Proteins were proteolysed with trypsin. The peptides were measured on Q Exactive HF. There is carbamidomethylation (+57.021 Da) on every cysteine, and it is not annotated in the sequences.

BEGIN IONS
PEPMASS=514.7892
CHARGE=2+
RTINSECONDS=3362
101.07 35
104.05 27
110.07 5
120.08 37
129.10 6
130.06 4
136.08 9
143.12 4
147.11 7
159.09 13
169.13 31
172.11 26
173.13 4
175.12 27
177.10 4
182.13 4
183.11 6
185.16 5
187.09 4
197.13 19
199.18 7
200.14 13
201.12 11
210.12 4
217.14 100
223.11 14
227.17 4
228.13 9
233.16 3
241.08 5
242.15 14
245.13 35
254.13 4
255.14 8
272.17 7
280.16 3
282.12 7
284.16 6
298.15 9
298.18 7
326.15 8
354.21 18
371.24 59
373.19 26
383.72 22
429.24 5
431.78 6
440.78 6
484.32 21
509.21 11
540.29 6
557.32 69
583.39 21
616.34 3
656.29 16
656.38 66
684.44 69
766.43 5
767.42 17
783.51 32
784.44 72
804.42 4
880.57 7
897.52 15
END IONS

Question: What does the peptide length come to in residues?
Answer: Its length is 8 residues.

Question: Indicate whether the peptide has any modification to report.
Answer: No, nothing to report.

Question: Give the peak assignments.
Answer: 175.12 [y1 +R]; 371.24 [y3 +PV]; 557.32 [y4 +W]; 656.38 [y5 +V]; 784.44 [y6 +Q]; 897.52 [y7 +L]; 245.13 [b2 +ML]; 373.19 [b3 +Q]; 354.21 [y3-NH3]; 540.29 [y4-NH3]; 767.42 [y6-NH3]; 217.14 [a2]; 169.13 [int(PV-CO)]; 197.13 [int(PV)]; 200.14 [int(QV-CO)]; 228.13 [int(QV)]; 242.15 [int(LQ)]; 101.07 [Imm-Q]; 104.05 [Imm-M]; 159.09 [Imm-W]

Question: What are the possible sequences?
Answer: MLQVWPVR [0.98]
Looks chimeric with: FPVTVIVPR [z=2] - 272.17 [y2]; 484.32 [y4]; 583.39 [y5]; 684.44 [y6]; 783.51 [y7]